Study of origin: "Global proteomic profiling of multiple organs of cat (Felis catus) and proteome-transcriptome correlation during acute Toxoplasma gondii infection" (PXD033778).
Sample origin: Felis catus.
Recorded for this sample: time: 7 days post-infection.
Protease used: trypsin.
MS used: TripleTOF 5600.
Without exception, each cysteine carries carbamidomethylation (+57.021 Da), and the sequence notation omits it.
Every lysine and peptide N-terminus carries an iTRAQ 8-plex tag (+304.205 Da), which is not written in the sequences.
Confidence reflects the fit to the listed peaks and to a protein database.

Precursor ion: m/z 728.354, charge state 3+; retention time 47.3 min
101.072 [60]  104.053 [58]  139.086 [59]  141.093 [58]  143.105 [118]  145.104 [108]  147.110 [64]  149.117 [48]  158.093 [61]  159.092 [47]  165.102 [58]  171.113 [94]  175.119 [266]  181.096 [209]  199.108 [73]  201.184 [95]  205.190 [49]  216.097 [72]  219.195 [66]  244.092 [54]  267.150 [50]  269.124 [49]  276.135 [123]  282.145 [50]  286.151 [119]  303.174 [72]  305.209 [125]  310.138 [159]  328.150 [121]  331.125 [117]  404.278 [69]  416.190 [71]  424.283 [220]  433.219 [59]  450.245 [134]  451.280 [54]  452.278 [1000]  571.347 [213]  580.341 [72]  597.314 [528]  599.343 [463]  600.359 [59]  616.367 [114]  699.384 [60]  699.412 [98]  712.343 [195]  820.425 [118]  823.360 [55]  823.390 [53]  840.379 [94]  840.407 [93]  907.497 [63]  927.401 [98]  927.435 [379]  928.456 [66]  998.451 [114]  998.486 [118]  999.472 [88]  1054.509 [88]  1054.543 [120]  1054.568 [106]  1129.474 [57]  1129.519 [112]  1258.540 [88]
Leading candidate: FFQPTEMASQDFFQR - near certain, 99%
Modified residues: only the fixed ones
Molecular formula: C93[13C]7H143N24[15N]O28S
Source protein: AP-2 complex subunit alpha (AP2A2, A0ABI7W4J1)
Protein positions: 822-836
Protein's organism: Felis catus
Observed mass: 2182.040 Da
Stretches of unproven order: Q3-T5
Identified fragments: 101.072 imm Q, 104.053 imm M, 158.093 y1-NH3, 171.113 int. PT-CO, 175.119 y1, 181.096 int. PT-H2O, 199.108 int. PT, 216.097 int. SQ, 244.092 int. QD, 276.135 int. FQ, 286.151 y2-NH3, 303.174 y2, 310.138 int. PTE-H2O, 328.150 int. PTE, 331.125 int. SQD, 424.283 a1, 433.219 y3-NH3, 450.245 y3, 452.278 b1, 571.347 a2, 597.314 y4, 599.343 b2, 699.412 a3, 712.343 y5, 823.360 y6-NH3, 840.407 y6, 907.497 b5-H2O, 927.435 y7, 998.486 y8, 1054.543 b6, 1129.519 y9, 1258.540 y10